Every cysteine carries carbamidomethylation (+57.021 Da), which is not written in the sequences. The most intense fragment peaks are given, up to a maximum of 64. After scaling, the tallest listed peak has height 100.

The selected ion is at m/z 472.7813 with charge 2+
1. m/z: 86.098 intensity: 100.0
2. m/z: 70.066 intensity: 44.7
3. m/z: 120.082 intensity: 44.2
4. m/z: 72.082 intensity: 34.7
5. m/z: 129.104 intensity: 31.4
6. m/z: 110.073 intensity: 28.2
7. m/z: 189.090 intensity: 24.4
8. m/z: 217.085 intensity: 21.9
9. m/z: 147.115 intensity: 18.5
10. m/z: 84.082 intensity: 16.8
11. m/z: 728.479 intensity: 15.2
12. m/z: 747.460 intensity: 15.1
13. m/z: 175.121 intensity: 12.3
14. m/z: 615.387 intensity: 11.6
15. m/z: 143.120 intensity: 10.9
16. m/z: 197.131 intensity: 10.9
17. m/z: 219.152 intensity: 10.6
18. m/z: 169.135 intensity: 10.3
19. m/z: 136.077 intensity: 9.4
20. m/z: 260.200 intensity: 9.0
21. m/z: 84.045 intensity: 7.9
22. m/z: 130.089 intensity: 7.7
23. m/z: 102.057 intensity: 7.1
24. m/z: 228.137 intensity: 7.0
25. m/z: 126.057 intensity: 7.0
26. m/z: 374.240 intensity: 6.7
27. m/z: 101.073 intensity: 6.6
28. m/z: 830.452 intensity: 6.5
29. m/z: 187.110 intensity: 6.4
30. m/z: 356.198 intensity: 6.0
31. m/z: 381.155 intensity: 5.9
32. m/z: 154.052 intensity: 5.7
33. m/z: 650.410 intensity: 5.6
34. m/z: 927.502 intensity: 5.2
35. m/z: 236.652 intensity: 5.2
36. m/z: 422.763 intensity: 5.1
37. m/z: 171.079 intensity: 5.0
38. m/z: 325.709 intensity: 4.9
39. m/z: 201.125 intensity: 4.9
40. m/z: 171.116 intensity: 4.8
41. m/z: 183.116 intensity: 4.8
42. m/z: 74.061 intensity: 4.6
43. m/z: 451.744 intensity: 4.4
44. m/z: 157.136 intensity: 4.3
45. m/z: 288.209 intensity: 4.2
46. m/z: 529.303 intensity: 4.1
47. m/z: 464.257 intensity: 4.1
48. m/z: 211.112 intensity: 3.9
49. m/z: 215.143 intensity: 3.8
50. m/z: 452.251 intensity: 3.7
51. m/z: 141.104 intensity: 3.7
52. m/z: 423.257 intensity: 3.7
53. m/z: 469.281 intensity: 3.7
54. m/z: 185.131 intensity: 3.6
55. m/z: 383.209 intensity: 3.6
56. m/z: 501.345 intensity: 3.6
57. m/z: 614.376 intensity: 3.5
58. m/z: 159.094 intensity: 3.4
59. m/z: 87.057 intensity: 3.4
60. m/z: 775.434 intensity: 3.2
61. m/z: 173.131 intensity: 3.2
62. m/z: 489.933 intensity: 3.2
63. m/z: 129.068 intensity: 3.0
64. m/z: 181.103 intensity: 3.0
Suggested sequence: SELNAGIIK (confidence 99%)
Modifications: none; Precursor error: +15.0 ppm; Share of listed intensity explained: 41%; Cleavages seen: 5 of 8; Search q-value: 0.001; Protein: Leucine--tRNA ligase, cytoplasmic (LARS1, Q9P2J5); Species: Homo sapiens; Cleavage: one end was not made by the enzyme; Order not fixed by the main ion series: S1-E2, A5-I7
Assignments: 147.115 is y1 +K | 260.200 is y2 +I | 501.345 is y5 +AGI | 615.387 is y6 +N | 728.479 is y7 +L | 217.085 is b2 +SE | 129.104 is y1-H2O | 130.089 is y1-NH3 | 189.090 is a2 | 356.198 is internal LNAG | 84.045 is imm(E-H2O) | 84.082 is imm(K-NH3) | 86.098 is imm(L/I) | 87.057 is imm(N) | 102.057 is imm(E)

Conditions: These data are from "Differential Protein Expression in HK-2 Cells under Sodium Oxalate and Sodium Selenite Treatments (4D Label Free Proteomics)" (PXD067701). Source organism: Homo sapiens. Digestion of the proteins employed trypsin. The instrument in this experiment was Q Exactive; ions were fragmented by HCD.